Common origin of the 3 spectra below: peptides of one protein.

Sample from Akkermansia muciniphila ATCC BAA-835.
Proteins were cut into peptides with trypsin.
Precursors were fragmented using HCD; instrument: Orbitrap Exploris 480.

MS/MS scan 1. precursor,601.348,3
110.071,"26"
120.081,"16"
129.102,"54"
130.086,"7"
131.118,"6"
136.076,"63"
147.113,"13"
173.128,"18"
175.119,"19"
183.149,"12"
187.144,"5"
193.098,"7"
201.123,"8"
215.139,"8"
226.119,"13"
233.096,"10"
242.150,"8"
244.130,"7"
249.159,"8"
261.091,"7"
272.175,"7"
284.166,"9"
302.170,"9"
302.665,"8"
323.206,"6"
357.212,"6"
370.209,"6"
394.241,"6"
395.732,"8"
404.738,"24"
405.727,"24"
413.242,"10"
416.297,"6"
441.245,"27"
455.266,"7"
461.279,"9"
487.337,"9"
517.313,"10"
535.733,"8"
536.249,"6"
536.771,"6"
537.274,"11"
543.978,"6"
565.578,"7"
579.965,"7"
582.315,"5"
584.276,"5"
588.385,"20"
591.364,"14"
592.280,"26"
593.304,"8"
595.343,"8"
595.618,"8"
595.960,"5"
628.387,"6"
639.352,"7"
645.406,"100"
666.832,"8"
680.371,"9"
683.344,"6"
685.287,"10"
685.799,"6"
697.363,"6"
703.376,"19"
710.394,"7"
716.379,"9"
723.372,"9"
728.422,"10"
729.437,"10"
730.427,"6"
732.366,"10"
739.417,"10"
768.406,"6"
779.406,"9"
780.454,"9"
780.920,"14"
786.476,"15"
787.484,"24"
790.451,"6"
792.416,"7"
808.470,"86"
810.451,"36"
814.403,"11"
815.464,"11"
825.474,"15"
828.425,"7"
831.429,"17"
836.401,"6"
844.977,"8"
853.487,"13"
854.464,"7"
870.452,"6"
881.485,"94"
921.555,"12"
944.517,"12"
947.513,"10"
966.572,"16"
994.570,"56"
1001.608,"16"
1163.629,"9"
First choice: IEARPTAAALYGTALRK 0.99
Peak annotations: 129.102 is y1-18 | 130.086 is y1-17 | 136.076 is imm. Y | 147.113 is y1 | 215.139 is a2 | 226.119 is int. TAA-18 | 244.130 is int. TAA | 284.166 is b5^2 | 323.206 is y6^2 | 370.209 is b7^2 | 395.732 is y7-18^2 | 404.738 is y7^2 | 405.727 is b8^2 | 416.297 is y3 | 441.245 is b9^2 | 461.279 is y8^2 | 487.337 is y4 | 588.385 is y5 | 595.343 is parent-18^3 | 645.406 is y6 | 739.417 is b7 | 780.454 is y15^2 | 790.451 is y7-18 | 808.470 is y7 | 810.451 is b8 | 844.977 is y16^2 | 853.487 is a9 | 881.485 is b9 | 921.555 is y8 | 966.572 is a10 | 994.570 is b10

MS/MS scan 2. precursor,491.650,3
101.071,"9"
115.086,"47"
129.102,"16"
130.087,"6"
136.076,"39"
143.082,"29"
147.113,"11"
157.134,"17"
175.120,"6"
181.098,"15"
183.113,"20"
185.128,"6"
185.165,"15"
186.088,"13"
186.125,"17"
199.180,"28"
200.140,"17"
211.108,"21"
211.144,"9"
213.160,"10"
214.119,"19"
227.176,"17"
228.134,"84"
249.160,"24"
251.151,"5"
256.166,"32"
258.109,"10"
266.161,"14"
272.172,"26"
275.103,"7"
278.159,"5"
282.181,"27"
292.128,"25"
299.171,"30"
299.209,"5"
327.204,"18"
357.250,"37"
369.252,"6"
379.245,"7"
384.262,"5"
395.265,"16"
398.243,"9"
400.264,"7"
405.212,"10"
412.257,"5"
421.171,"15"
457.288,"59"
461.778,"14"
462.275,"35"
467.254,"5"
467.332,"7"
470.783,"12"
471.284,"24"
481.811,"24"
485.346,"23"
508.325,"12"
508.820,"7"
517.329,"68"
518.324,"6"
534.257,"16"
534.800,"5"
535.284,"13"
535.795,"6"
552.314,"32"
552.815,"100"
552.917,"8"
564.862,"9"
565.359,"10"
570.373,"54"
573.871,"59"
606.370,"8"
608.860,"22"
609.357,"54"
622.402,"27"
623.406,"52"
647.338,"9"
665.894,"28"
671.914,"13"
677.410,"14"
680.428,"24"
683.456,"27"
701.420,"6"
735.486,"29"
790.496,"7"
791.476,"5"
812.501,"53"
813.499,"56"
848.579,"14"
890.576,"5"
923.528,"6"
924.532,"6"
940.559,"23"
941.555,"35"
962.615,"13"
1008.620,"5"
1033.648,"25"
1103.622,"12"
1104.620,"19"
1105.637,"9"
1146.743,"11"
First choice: LNVLANILHKPLK 0.99
Peak annotations: 129.102 is y1-18 | 130.087 is y1-17 | 147.113 is y1 | 200.140 is a2 | 211.108 is b2-17 | 228.134 is b2 | 299.171 is int. LAN | 299.209 is a3 | 327.204 is b3 | 357.250 is y3 | 379.245 is int. LHK | 398.243 is int. NVLA | 412.257 is int. LANI | 467.332 is y4-18 | 481.811 is y8^2 | 485.346 is y4 | 508.820 is y9-17^2 | 517.329 is y9^2 | 565.359 is y10-17^2 | 573.871 is y10^2 | 622.402 is y5 | 623.406 is y11^2 | 671.914 is y12-17^2 | 680.428 is y12^2 | 735.486 is y6 | 848.579 is y7 | 962.615 is y8 | 1033.648 is y9 | 1146.743 is y10
Looks chimeric with: AAILYQEILGKPR [z=3] - 143.082 is b2 | 175.120 is y1 | 256.166 is b3 | 272.172 is y2 | 369.252 is b4 | 400.264 is y3 | 457.288 is y4 | 570.373 is y5 | 683.456 is y6 | 812.501 is y7 | 940.559 is y8 | 1103.622 is y9

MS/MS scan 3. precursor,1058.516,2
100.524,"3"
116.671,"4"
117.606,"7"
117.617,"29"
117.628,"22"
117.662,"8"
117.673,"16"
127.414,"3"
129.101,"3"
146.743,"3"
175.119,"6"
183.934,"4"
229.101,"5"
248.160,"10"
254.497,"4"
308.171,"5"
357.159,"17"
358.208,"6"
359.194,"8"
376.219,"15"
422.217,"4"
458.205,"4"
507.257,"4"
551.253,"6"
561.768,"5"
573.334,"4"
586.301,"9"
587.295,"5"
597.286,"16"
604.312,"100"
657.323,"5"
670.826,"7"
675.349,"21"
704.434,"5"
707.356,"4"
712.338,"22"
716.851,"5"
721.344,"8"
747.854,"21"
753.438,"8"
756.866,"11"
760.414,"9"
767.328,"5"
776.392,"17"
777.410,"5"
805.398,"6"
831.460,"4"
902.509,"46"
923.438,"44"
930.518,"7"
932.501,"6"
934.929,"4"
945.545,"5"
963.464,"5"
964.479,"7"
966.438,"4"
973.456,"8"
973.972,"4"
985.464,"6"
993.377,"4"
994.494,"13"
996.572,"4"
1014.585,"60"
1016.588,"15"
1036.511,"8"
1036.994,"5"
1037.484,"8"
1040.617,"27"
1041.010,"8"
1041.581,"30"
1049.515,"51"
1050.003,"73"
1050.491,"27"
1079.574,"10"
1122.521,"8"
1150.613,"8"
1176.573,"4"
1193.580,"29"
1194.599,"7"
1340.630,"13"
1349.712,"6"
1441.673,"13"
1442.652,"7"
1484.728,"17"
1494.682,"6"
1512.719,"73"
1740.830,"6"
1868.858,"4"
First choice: RLGHNETDQAAFTAPMQTK 0.99
Peak annotations: 129.101 is y1-18 | 229.101 is int. PM | 248.160 is y2 | 308.171 is int. LGH | 357.159 is int. PMQ | 358.208 is y3-18 | 359.194 is y3-17 | 376.219 is y3 | 422.217 is int. LGHN | 458.205 is int. PMQT | 507.257 is y4 | 561.768 is b10^2 | 586.301 is y5-18 | 587.295 is y5-17 | 597.286 is b11^2 | 604.312 is y5 | 670.826 is b12^2 | 675.349 is y6 | 707.356 is b6 | 712.338 is b13-18^2 | 721.344 is b13^2 | 747.854 is b14-18^2 | 756.866 is b14^2 | 776.392 is y7 | 805.398 is b15^2 | 923.438 is b8 | 934.929 is b17^2 | 985.464 is b18^2 | 994.494 is y9 | 1049.515 is parent-18^2 | 1050.003 is parent-17^2 | 1122.521 is b10 | 1176.573 is y11-17 | 1193.580 is b11 | 1340.630 is b12 | 1441.673 is b13 | 1484.728 is a14 | 1494.682 is b14-18 | 1512.719 is b14 | 1740.830 is b16 | 1868.858 is b17

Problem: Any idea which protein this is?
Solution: oxoglutarate dehydrogenase (succinyl-transferring) (Amuc_1693, B2UM67).

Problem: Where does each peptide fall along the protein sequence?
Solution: LNVLANILHKPLK (247-259), RLGHNETDQAAFTAPMQTK (441-459), IEARPTAAALYGTALRK (461-477).

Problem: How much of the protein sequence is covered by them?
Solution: Of 921 residues, they cover 49 (5%).